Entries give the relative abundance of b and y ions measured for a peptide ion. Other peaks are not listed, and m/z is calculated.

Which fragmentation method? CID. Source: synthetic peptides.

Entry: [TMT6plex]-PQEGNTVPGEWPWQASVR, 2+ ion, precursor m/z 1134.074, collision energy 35
432.257	2	y4
455.282	4	b2
560.315	1	y5
584.324	10	b3
641.346	4	b4
746.394	2	y6
755.389	13	b5
813.905	3	y14^2
843.447	23	y7
856.436	31	b6
955.505	52	b7
1029.526	33	y8
1052.557	2	b8
1109.579	2	b9
1158.569	2	y9
1215.591	4	y10
1238.621	17	b10
1312.643	100	y11
1411.712	9	y12
1424.701	11	b11
1512.759	6	y13
1626.802	4	y14
1683.824	10	y15
1812.866	3	y16
1835.891	1	b14
1906.929	1	b15

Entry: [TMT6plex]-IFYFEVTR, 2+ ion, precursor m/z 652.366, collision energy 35
276.167	4	y2
343.254	30	b1
375.235	29	y3
490.323	26	b2
504.278	3	y4
800.454	15	b4
814.409	18	y6
929.497	100	b5
961.478	60	y7
1028.565	49	b6
1129.613	39	b7

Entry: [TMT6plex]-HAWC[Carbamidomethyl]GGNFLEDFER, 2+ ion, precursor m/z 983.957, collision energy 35
367.229	40	b1
438.266	49	b2
451.230	94	y3
478.230	1	y7^2
506.735	12	b7^2
566.257	42	y4
580.269	25	b8^2
624.346	35	b3
636.811	1	b9^2
672.288	3	y11^2
695.299	15	y5
701.332	8	b10^2
758.846	25	b11^2
765.328	3	y12^2
784.376	33	b4
800.846	4	y13^2
808.384	14	y6
832.380	15	b12^2
841.398	22	b5
896.901	13	b13^2
898.419	60	b6
955.452	49	y7
1012.462	25	b7
1069.495	9	y8
1126.516	14	y9
1159.531	26	b8
1183.538	60	y10
1272.615	23	b9
1343.568	63	y11
1401.657	41	b10
1516.684	100	b11
1529.648	86	y12
1600.685	92	y13
1663.752	3	b12
1792.795	27	b13

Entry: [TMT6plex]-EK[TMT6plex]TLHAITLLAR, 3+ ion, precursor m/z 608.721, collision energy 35
175.119	2	y1
359.240	20	y3
409.263	26	b3^2
447.780	20	y8^2
465.805	48	b4^2
472.324	8	y4
504.322	5	y9^2
534.334	100	b5^2
554.846	5	y10^2
569.853	65	b6^2
573.372	27	y5
626.395	32	b7^2
676.919	21	b8^2
686.456	39	y6
716.471	5	b2
733.461	55	b9^2
757.493	53	y7
790.003	21	b10^2
817.518	8	b3
825.521	21	b11^2
894.552	39	y8
930.602	14	b4
1007.636	5	y9
1108.684	5	y10

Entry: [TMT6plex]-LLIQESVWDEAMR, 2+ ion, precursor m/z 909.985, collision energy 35
343.254	61	b1
377.197	26	y3
456.338	68	b2
506.239	100	y4
569.422	61	b3
621.266	10	y5
682.319	6	y11^2
697.481	42	b4
807.345	35	y6
826.524	52	b5
913.556	13	b6
993.446	58	y8
1012.624	32	b7
1122.488	35	y9
1198.703	16	b8
1250.547	68	y10
1313.730	84	b9
1363.631	55	y11
1442.773	19	b10
1476.715	55	y12
1513.810	10	b11
1644.850	13	b12

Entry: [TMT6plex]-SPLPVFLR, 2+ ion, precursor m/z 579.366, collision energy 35
175.119	7	y1
288.203	2	y2
316.200	3	y5^2
317.202	29	b1
435.271	6	y3
527.339	23	b3
624.392	2	b4
631.393	14	y5
723.460	39	b5
744.477	2	y6
841.529	100	y7
870.529	32	b6
983.613	26	b7

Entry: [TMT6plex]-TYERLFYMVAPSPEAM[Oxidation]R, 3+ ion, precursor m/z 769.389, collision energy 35
667.344	25	b8^2
716.878	50	b9^2
752.397	100	b10^2
803.372	25	y7
844.439	25	b12^2
957.487	38	b14^2

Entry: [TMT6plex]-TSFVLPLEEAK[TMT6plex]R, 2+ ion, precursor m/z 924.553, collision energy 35
331.218	7	b1
418.250	11	b2
532.377	3	y2
536.322	2	y7^2
565.318	31	b3
592.864	3	y8^2
603.414	21	y3
642.398	3	y9^2
664.387	65	b4
715.932	2	y10^2
732.457	20	y4
759.448	6	y11^2
777.471	74	b5
837.498	10	b11^2
861.499	6	y5
874.524	13	b6
974.583	4	y6
987.608	3	b7
1071.636	100	y7
1116.650	13	b8
1184.720	45	y8
1245.693	14	b9
1283.788	23	y9
1316.730	2	b10
1430.857	11	y10
1517.889	18	y11
1673.988	11	b11

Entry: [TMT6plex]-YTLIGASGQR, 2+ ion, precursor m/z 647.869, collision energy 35
303.178	2	y2
344.690	2	y7^2
360.199	6	y3
393.234	46	b1
401.233	2	y8^2
447.231	10	y4
451.756	3	y9^2
494.281	43	b2
518.268	12	y5
575.290	71	y6
607.365	71	b3
688.374	50	y7
720.449	80	b4
777.471	41	b5
801.458	45	y8
848.508	49	b6
902.505	100	y9
935.540	27	b7
992.561	10	b8
1120.620	29	b9

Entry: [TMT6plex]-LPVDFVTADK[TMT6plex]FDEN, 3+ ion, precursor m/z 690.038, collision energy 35
262.103	1	y2
343.254	2	b1
377.130	5	y3
441.232	1	y5^2
498.745	2	y6^2
524.199	14	y4
534.264	3	y7^2
539.375	2	b3
584.788	9	y8^2
634.322	18	y9^2
654.402	13	b4
765.370	1	y11^2
772.958	100	b10^2
801.471	7	b5
846.492	56	b11^2
863.430	1	y13^2
881.457	3	y5
900.539	9	b6
904.006	25	b12^2
968.527	26	b13^2
996.484	5	y6
1001.587	2	b7
1067.521	2	y7
1168.568	2	y8

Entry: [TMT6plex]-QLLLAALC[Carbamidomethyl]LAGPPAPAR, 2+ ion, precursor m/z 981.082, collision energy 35
343.209	7	y3
358.229	11	b1
414.246	1	y4
471.313	20	b2
505.266	2	y10^2
511.299	3	y5
584.397	28	b3
597.327	1	y12^2
608.352	24	y6
632.845	2	y13^2
665.373	26	y7
697.481	21	b4
736.410	17	y8
768.518	25	b5
802.471	8	y16^2
839.555	24	b6
849.494	12	y9
952.639	100	b7
1009.525	17	y10
1112.670	9	b8
1122.609	18	y11
1193.646	23	y12
1225.754	8	b9
1264.683	34	y13
1296.791	19	b10
1353.812	23	b11
1377.767	26	y14
1490.851	14	y15
1547.918	1	b13
1603.935	12	y16
1618.955	9	b14
1787.045	5	b16

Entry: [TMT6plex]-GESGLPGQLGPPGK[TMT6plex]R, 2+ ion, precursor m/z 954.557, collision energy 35
287.192	1	b1
416.234	9	b2
477.308	2	y7^2
503.266	7	b3
532.377	3	y2
560.288	35	b4
569.848	1	y9^2
589.398	3	y3
618.375	11	y10^2
673.372	53	b5
674.917	5	y11^2
686.451	5	y4
703.427	4	y12^2
746.943	21	y13^2
783.504	21	y5
811.465	3	y14^2
827.446	6	b7
840.525	28	y6
867.501	21	b14^2
955.505	3	b8
1068.589	20	b9
1081.668	2	y8
1125.610	13	b10
1138.689	7	y9
1222.663	2	b11
1235.742	100	y10
1319.716	3	b12
1348.826	4	y11
1376.737	1	b13
1405.848	10	y12
1492.880	11	y13
1621.922	1	y14
1733.995	10	b14

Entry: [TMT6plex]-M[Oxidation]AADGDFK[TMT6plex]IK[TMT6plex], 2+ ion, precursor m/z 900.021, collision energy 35
376.276	27	y1
377.206	9	b1
448.243	2	b2
489.360	8	y2
519.280	4	b3
554.860	2	y5^2
583.371	65	y6^2
634.307	46	b4
640.884	5	y7^2
655.844	6	b8^2
676.403	4	y8^2
691.328	3	b5
712.386	24	b9^2
806.355	53	b6
846.618	14	y3
953.424	3	b7
993.686	88	y4
1108.713	3	y5
1165.734	100	y6
1280.761	10	y7
1310.682	5	b8
1351.799	7	y8
1422.836	11	y9
1423.766	15	b9

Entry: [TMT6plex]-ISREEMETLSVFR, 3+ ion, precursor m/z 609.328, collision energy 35
175.119	6	y1
293.697	11	b3^2
322.187	9	y2
343.254	12	b1
358.219	15	b4^2
421.256	9	y3
422.740	57	b5^2
430.286	4	b2
488.260	7	b6^2
491.755	2	y8^2
508.288	35	y4
552.781	54	b7^2
586.387	9	b3
603.305	83	b8^2
620.798	2	y10^2
621.372	26	y5
659.847	16	b9^2
703.363	100	b10^2
715.430	2	b4
722.420	53	y6
742.364	22	y12^2
752.898	39	b11^2
826.432	34	b12^2
851.462	23	y7
982.503	34	y8
1104.556	2	b7
1111.545	4	y9
1205.603	2	b8
1240.588	4	y10
1318.687	1	b9
1405.719	2	b10